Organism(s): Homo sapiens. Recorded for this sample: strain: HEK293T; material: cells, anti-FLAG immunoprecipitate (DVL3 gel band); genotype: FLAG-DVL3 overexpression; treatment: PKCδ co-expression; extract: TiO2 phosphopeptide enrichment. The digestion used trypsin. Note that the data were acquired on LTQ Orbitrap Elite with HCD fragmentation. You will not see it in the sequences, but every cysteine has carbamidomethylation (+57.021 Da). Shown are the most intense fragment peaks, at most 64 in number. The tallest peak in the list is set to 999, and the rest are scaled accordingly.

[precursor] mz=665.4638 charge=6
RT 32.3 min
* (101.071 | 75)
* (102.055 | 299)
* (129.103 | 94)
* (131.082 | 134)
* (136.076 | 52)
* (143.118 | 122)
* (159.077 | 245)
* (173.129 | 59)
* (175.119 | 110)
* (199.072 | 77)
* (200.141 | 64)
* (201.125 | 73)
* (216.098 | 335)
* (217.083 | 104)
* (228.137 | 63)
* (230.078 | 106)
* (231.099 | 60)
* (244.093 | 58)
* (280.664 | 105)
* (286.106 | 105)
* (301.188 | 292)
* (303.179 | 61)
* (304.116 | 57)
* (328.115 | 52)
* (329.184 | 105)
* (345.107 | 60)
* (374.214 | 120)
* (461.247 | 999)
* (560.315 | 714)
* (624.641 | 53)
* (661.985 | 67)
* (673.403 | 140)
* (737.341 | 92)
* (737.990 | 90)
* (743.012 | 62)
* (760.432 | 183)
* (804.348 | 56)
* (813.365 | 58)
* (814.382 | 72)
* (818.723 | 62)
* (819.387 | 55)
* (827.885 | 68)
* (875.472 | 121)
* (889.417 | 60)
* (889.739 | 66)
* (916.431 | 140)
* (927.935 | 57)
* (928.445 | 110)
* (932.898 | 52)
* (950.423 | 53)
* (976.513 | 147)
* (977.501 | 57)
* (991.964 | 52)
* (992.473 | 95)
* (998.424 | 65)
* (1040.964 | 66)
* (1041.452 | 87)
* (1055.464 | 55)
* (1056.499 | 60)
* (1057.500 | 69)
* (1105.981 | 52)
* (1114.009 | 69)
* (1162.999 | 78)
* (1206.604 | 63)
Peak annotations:
175.119	y1+ +R
303.179	y2+ +Q
374.214	y3+ +A
461.247	y4+ +S
560.315	y5+ +V
280.664	y5++
673.403	y6+ +L
760.432	y7+ +S
875.472	y8+ +D
976.513	y9+ +T
1206.604	y11+ +TE
889.417	y16++
159.077	b2+ +TG
216.098	b3+ +G
329.184	b4+ +I
1040.964	b21++
927.935	b20-H3PO4++
991.964	b21-H3PO4++
1056.499	b22-H3PO4++
131.082	a2+
301.188	a4+
173.129	int SL-CO
199.072	int DT-H2O
200.141	int NL-CO
201.125	int SL
217.083	int DT
228.137	int NL
230.078	int DN
231.099	int TE
244.093	int EN
286.106	int TDS-H2O
304.116	int TDS
345.107	int DND
101.071	imm Q
102.055	imm E
992.473	b21-H3PO4++ 13C
ID: TGGIGDS(+79.97)RPPSFHPHAGGGSQENLDNDTETDSLVSAQR with an M+1 precursor
Chance of being right: 30%
Also possible: TGGIGDSRPPS(+79.97)FHPHAGGGSQENLDNDTETDSLVSAQR with an M+1 precursor [30%]; TGGIGDSRPPSFHPHAGGGS(+79.97)QENLDNDTETDSLVSAQR with an M+1 precursor [20%]; TGGIGDS(+79.97)RPPSFHPHAGGGSQEN(+0.98)LDNDTETDSLVSAQR [5%]; another sequence or form [15%]
Source protein: Segment polarity protein dishevelled homolog DVL-3 (DVL3, Q92997) | Residues: 106-143 | Species: Homo sapiens